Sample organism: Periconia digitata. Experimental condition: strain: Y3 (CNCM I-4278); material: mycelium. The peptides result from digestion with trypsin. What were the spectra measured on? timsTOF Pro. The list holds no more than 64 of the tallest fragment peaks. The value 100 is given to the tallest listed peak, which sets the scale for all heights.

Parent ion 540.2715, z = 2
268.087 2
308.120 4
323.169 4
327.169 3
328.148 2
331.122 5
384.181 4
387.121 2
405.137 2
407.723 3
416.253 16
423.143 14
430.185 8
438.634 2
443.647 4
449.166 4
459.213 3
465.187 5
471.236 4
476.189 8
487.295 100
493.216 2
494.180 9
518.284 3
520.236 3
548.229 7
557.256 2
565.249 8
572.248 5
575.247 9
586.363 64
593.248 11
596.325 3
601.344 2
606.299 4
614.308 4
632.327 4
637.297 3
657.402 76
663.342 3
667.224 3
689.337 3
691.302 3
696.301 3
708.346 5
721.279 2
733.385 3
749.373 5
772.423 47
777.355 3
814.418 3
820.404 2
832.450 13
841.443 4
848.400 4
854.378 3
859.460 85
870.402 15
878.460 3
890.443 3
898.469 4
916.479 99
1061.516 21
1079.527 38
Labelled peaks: b3+ = 308.120 | int. GSDA = 331.122 | b4-H2O+ = 405.137 | y4+ = 416.253 | b4+ = 423.143 | y5+ = 487.295 | b5+ = 494.180 | b6-H2O+ = 575.247 | y6+ = 586.363 | b6+ = 593.248 | y7+ = 657.402 | a8+ = 749.373 | y8+ = 772.423 | b8+ = 777.355 | y9-H2O+ = 841.443 | b9+ = 848.400 | y9+ = 859.460 | y10-H2O+ = 898.469 | y10+ = 916.479
Rank 1: YGSDAVALAGR
Certainty: 99%
Other candidates: none found
Molecular formula: C46H74N14O16; Monoisotopic mass: 1078.5407 Da; Backbone bonds with an ion: 9 of 10; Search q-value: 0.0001; Protein match: Uncharacterized protein (PDIGIT_LOCUS9452, A0A9W4UIK0); Residues: 91-101; Measured neutral mass: 1078.528 Da; Order taken from the database: G10-R11